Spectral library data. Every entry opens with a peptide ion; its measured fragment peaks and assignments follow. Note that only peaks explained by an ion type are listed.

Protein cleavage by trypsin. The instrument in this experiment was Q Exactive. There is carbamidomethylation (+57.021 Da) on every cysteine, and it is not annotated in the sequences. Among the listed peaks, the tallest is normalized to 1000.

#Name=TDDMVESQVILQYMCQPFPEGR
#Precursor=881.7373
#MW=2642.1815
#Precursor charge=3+
mz:189.087; ab:55; assignment:a2
mz:216.098; ab:92; assignment:internal SQ
mz:217.082; ab:64; assignment:b2
mz:217.134; ab:106; assignment:internal PF-CO
mz:227.103; ab:70; assignment:internal PE
mz:232.141; ab:463; assignment:y2
mz:242.150; ab:101; assignment:internal LQ
mz:245.128; ab:113; assignment:internal PF
mz:247.075; ab:63; assignment:internal DM
mz:289.097; ab:270; assignment:internal CQ
mz:332.109; ab:541; assignment:b3
mz:405.214; ab:72; assignment:internal LQY
mz:431.193; ab:470; assignment:internal FPEG
mz:441.208; ab:116; assignment:y4-NH3
mz:444.208; ab:53; assignment:internal VESQ
mz:458.236; ab:623; assignment:y4
mz:463.149; ab:97; assignment:b4
mz:562.217; ab:71; assignment:b5
mz:605.304; ab:86; assignment:y5
mz:702.357; ab:1000; assignment:y6
mz:906.352; ab:104; assignment:b8
mz:990.446; ab:387; assignment:y8
mz:1005.417; ab:233; assignment:b9
mz:1121.485; ab:277; assignment:y9
mz:1284.542; ab:231; assignment:y10
mz:1285.549; ab:239; assignment:y10 isotope
mz:1412.600; ab:82; assignment:y11
mz:1525.689; ab:76; assignment:y12
mz:1638.776; ab:59; assignment:y13
$$$$
Match probability: 99%